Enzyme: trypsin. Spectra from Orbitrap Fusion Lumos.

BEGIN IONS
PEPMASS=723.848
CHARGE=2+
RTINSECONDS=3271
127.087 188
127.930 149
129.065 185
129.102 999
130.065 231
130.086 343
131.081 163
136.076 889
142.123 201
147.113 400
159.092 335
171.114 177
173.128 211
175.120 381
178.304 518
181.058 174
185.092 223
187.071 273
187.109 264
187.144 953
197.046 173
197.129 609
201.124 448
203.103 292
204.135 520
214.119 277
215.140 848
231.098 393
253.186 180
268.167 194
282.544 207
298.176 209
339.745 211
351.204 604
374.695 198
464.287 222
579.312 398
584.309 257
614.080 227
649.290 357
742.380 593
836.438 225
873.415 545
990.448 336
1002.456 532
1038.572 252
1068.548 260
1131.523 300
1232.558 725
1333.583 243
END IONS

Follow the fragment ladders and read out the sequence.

Precursor: m/z 723.848; charge: 2+; neutral mass: 1445.681 Da.

Reading from the C-terminal end, the y series starts at water plus a proton (19.018):
y1 147.113: +128.095 = K
y2 204.135: +57.022 = G
y3 351.204: +147.069 = F
y4 464.287: +113.083 = L/I
y5 579.312: +115.025 = D
y6 742.380: +163.068 = Y
y7 873.415: +131.035 = M
y8 1002.456: +129.041 = E
y10 1232.558: +230.102 = a gap that may be E + T, or M + V (this step gives no order)
From: last y ion; to: whole peptide (MH+); difference: 214.13 = a gap that may be L/I + T (this step gives no order)

Together the steps give <214.13><230.102>EMYDLFGK, with each open stretch written as its mass. Any L could be I.

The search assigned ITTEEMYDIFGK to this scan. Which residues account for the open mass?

The gap of 214.13 is IT, calculated 214.132.
The gap of 230.102 is TE, calculated 230.090.
The whole peptide comes to 1445.675 Da, against 1445.681 measured.

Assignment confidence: secure
Fragment assignments: 129.102 y1-H2O, 130.086 y1-NH3, 136.076 Imm-Y, 147.113 y1, 185.092 TT-H2O internal, 187.109 y2-NH3, 187.144 a2, 197.129 b2-H2O, 203.103 TT internal, 204.135 y2, 215.140 b2, 231.098 TE internal, 298.176 b3-H2O, 351.204 y3, 464.287 y4, 579.312 y5, 742.380 y6, 873.415 y7, 1002.456 y8, 1131.523 y9, 1232.558 y10, 1333.583 y11